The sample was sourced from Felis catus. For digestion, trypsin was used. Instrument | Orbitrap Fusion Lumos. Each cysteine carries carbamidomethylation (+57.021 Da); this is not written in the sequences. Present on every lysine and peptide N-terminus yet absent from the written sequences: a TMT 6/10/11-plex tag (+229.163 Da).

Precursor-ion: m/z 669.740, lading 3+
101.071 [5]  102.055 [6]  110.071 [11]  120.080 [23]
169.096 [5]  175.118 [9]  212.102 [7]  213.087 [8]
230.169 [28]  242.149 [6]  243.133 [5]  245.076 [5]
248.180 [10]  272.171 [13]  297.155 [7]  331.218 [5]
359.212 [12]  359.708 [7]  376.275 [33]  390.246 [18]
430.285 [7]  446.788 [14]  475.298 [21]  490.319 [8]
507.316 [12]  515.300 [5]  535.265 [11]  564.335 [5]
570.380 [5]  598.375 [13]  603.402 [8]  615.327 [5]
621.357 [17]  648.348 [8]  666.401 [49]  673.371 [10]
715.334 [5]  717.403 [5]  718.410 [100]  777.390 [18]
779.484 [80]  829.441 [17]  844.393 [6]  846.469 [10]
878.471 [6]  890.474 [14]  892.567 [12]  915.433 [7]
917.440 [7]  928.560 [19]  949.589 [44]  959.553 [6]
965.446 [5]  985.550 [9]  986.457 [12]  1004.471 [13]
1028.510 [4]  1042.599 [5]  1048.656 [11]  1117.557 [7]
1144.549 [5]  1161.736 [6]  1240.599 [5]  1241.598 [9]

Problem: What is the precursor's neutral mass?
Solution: Applying (m/z − 1.00728) × 3 yields 2006.198 Da.

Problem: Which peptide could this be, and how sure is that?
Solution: {"EPPLLLGVLQPNMK": "confident"}

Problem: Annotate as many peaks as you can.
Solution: 718.410 y_4 | 779.484 b_5 | 666.401 b_4 | 949.589 b_7 | 376.275 y_1 | 230.169 tag ion | 621.357 y_3 | 829.441 y_5-NH3 | 892.567 b_6 | 359.212 b_1 | 507.316 y_2 | 1048.656 b_8 | 846.469 y_5 | 212.102 internal-PN | 359.708 y_4++ | 1161.736 b_9 | 242.149 internal-LQ | 959.553 y_6 | 102.055 imm E | 101.071 imm Q | 331.218 a_1
Another precursor seems to contribute: GLGTDEDSLIEIICSR, 3+, precursor 669.68. Ions: 175.118 y_1 | 535.265 y_4 | 648.348 y_5 | 673.371 b_5 | 777.390 y_6 | 890.474 y_7 | 917.440 b_7 | 1004.471 b_8 | 1117.557 b_9